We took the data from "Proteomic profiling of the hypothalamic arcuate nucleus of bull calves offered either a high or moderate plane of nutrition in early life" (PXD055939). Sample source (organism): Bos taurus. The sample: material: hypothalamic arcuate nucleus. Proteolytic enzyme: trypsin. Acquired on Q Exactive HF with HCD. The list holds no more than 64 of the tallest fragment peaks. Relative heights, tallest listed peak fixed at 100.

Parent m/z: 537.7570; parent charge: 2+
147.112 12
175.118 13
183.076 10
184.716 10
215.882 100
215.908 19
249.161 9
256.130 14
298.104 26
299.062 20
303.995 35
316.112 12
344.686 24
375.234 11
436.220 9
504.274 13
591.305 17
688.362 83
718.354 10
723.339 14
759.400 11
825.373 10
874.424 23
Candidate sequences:
* EADAPSEVTR (99%)
Mods: none
Calculated mass: 1073.4989 Da
Error: +0.5 ppm
Explained intensity: 51%
Backbone bonds with an ion: 7 of 9
From protein: ITPR interacting domain containing 2 (ITPRID2, A0A3Q1LNI4)
Location: 809-818
Taxon: Bos taurus
Observed mass: 1073.499 Da
Residues the ladder does not order: E1-A2, V8-T9
Marked peaks: y1 (175.118) | y3 (375.234) | y4 (504.274) | y5 (591.305) | y6 (688.362) | y6++ (344.686) | y7 (759.400) | y8 (874.424) | b3 (316.112) | b2-H2O (183.076) | b3-H2O (298.104) | int. APS (256.130)